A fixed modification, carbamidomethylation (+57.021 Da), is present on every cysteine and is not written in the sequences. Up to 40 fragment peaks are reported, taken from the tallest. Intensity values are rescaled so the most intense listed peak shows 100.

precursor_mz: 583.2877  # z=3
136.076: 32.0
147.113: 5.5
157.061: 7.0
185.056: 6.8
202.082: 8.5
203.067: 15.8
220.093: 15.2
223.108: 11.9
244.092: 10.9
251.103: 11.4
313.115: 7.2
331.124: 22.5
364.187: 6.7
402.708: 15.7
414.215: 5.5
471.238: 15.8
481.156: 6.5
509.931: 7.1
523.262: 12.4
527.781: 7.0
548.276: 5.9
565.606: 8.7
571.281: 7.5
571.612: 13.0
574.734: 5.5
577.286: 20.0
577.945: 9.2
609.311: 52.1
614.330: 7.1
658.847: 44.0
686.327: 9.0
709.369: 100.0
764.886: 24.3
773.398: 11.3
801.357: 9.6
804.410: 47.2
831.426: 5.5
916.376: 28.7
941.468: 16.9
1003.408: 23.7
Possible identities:
#1 SN[+0.9840]QTVYIHPSSSVAEK	90%
#2 SNQ[+0.9840]TVYIHPSSSVAEK	5%
These differ only in where the modification sits.
Modified residues: deamidation on N2 | Elemental formula: C75H118N20O28 | Bonds covered: 8 of 15 | Protein: Pre-mRNA-splicing factor ATP-dependent RNA helicase-like protein cdc28 (cdc28, Q10752) | Protein positions: 986-1001 | Species: Schizosaccharomyces pombe
Ions assigned, assuming the first:
  136.076 Imm-Y
  147.113 y1
  185.056 b2-H2O
  203.067 b2
  244.092 int N[+0.9840]Q
  313.115 b3-H2O
  331.124 b3
  364.187 int TVY
  402.708 y8++
  414.215 int YIH
  471.238 y9++
  527.781 y10++
  577.286 precursor-H2O+++
  609.311 y11++
  658.847 y12++
  709.369 y13++
  764.886 y14-NH3++
  773.398 y14++
  804.410 y8
  941.468 y9

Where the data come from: The sample was sourced from Schizosaccharomyces pombe. The sample: strain: h- cwf28-TAP::KanMX4; genotype: Cwf28 C-terminally TAP-tagged; material: tandem affinity purification eluate from cells; treatment: bait: Cwf28-TAP; medium: YE + 5S, 32 °C; extract: tandem affinity purification, tryptic digest. Proteolytic enzyme: trypsin. Peptides were fragmented with HCD and the spectra were recorded on LTQ Orbitrap Elite.